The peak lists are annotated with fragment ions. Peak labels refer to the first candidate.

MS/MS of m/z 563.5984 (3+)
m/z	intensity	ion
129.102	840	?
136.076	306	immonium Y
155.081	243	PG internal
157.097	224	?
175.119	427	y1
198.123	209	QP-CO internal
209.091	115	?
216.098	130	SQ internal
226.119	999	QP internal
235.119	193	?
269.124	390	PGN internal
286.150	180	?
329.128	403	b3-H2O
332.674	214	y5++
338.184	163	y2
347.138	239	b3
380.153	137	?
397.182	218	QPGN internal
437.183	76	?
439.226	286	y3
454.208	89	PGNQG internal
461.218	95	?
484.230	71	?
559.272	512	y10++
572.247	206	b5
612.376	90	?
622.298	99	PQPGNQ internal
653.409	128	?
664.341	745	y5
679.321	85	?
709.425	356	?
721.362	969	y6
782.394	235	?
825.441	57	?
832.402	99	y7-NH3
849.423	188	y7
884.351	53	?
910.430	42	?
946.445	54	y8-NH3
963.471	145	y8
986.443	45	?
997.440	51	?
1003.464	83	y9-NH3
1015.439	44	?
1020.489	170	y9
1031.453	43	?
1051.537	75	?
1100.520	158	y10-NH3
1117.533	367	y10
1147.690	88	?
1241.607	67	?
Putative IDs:
#1 MSQPQPGNQGPQTYR, 99%
PTMs: none
Formula: C70H109N23O24S
Precursor error: -0.2 ppm
Backbone bonds with an ion: 10 of 14
Protein: RING-type E3 ubiquitin-protein ligase PPIL2 (Ppil2, Q9D787)
Position in protein: 464-478
Measured neutral mass: 1687.773 Da

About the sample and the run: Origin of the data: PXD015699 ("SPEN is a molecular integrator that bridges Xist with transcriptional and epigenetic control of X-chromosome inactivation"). Source species: Mus musculus. Experimental condition: material: nuclear extract; extract: GFP-trap immunoprecipitate. Protein cleavage by trypsin. Instrument used: Q Exactive HF-X. Fragmentation used: HCD.